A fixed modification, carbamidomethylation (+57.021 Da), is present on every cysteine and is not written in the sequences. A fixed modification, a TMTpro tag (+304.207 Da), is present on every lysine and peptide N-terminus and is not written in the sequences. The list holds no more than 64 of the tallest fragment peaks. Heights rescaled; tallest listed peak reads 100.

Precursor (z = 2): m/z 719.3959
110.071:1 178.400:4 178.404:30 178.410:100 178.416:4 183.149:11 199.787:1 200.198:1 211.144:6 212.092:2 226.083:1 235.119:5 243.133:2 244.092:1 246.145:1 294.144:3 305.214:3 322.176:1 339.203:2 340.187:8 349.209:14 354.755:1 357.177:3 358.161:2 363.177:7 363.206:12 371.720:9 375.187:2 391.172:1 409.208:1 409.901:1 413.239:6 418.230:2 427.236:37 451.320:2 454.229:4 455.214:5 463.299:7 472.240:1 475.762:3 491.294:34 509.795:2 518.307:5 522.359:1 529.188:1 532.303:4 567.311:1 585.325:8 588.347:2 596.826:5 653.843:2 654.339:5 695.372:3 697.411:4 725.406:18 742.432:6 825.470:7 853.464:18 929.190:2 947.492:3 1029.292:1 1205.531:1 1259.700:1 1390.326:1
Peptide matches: {"WPHQPIENL": 0.99}
Mods: only the fixed ones
Elemental formula: C61[13C]7H101N15[15N]2O17
Monoisotopic mass: 1436.7737 Da
Precursor mass error: +2.5 ppm
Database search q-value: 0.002
Protein's organism: Homo sapiens
Measured neutral mass: 1436.777 Da
Specificity: one end was not made by the enzyme
Order not shown by the fragments: none
Explained peaks: immonium H (110.071), y2 (246.145), cleaved tag (305.214), int. PIE-18 (322.176), int. QPI (339.203), int. PIE (340.187), y3-18 (357.177), y3-17 (358.161), int. PHQ (363.177), y3 (375.187), b4-18^2 (418.230), b4^2 (427.236), int. PIEN (454.229), a1 (463.299), b5^2 (475.762), b1 (491.294), b6^2 (532.303), y5-18 (567.311), y5 (585.325), b2 (588.347), b7^2 (596.826), b8^2 (653.843), y6-18 (695.372), a3 (697.411), b3 (725.406), a4 (825.470), b4 (853.464), y8 (947.492)

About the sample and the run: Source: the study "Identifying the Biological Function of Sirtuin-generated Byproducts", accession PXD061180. Organism: Homo sapiens. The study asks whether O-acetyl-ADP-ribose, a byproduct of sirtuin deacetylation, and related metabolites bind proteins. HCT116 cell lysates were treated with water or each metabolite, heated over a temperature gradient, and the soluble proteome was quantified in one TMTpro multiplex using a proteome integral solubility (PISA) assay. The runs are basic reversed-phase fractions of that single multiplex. Recorded for this sample: strain: HCT116; material: cell lysate; extract: soluble fraction after 48-58 °C heat gradient; multiplexed treatments: water control, O-acetyl-ADP-ribose, ADP-ribose, nicotinamide, NAD, AMP (1 mM each). Peptides were generated by digestion with trypsin. Acquisition details: instrument Orbitrap Fusion Lumos, fragmentation HCD.